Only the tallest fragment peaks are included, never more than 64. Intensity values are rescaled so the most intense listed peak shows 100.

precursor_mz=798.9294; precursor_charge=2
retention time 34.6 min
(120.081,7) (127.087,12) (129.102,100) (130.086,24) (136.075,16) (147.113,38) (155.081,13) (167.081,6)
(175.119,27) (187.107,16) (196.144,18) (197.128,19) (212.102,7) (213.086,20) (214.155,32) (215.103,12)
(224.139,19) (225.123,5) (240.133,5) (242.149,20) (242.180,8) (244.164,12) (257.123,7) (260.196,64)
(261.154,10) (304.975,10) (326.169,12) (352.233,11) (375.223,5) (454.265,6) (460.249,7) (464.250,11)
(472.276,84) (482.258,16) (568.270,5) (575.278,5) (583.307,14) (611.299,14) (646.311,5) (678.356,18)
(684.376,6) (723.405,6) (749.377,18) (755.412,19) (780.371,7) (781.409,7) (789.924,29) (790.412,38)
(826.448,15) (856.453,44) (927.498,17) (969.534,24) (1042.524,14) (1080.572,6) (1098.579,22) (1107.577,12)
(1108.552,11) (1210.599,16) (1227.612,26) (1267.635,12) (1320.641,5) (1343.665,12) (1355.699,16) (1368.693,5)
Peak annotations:
m/z 147.113: y1
m/z 260.196: y2
m/z 375.223: y3
m/z 472.276: y4
m/z 856.453: y8
m/z 969.534: y9
m/z 1098.579: y10
m/z 1227.612: y11
m/z 1355.699: y12
m/z 678.356: y12 2+
m/z 242.149: b2
m/z 129.102: y1-H2O
m/z 130.086: y1-NH3
m/z 454.265: y4-H2O
m/z 583.307: y5-NH3
m/z 1080.572: y10-H2O
m/z 1210.599: y11-NH3
m/z 224.139: b2-H2O
m/z 225.123: b2-NH3
m/z 352.233: b3-H2O
m/z 482.258: b4-NH3
m/z 611.299: b5-NH3
m/z 723.405: b6-H2O
m/z 781.409: b7-NH3
m/z 1107.577: b10-H2O
m/z 1108.552: b10-NH3
m/z 1320.641: b12-NH3
m/z 214.155: a2
m/z 789.924: parent-H2O 2+
m/z 790.412: parent-NH3 2+
m/z 213.086: int PD
m/z 257.123: int QQ
m/z 326.169: int PDL
Sequence: QLKEELGAQQPDLK
Probability: 99%
Lower-ranked matches: none found
Elemental formula: C69H117N19O24 | Theoretical neutral mass: 1595.8519 Da | Error: -4.8 ppm | Matched intensity: 68% | Bond coverage: 9 of 13 | Species: Mus musculus | Residues the ladder does not order: Q1-L2, G7-Q10

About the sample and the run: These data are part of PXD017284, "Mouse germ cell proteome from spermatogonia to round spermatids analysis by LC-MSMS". Sample origin: Mus musculus. Conditions of this sample: material: male germ cells; time: round spermatids; fraction: fraction 1. Protein cleavage by trypsin. These are HCD spectra acquired on Q Exactive HF.